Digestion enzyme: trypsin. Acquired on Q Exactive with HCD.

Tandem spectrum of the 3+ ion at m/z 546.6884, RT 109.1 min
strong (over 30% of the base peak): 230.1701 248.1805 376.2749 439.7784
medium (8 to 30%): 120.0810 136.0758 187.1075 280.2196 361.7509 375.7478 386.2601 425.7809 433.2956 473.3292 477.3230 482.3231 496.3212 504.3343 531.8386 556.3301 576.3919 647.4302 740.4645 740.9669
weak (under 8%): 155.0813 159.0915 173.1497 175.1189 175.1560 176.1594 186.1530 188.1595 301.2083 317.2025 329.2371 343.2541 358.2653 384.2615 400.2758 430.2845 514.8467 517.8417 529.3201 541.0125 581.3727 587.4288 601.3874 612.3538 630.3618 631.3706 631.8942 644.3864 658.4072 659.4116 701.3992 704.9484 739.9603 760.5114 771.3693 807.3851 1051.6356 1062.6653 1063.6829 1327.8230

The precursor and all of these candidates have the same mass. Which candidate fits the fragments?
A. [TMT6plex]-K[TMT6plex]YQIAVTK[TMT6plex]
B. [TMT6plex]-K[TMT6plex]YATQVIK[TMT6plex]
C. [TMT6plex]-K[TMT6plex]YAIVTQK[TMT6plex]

Candidate A.

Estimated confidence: high, 90%
Not ruled out: [TMT6plex]-K[TMT6plex]YQLAVTK[TMT6plex], very low, 5%
Peaks accounted for (top candidate): cleaved tag = 230.1701, b3 2+ = 439.7784, y1 = 376.2749, y2 = 477.3230, y4 = 647.4302, b4 2+ = 496.3212, b5 2+ = 531.8386, y3 = 576.3919, imm(Y) = 136.0758, b2 2+ = 375.7478, y5 = 760.5114, b6 2+ = 581.3727, b1 = 587.4288, parent-NH3 3+ = 541.0125, y7 = 1051.6356, b5 = 1062.6653, y1-H2O = 358.2653, b7 2+ = 631.8942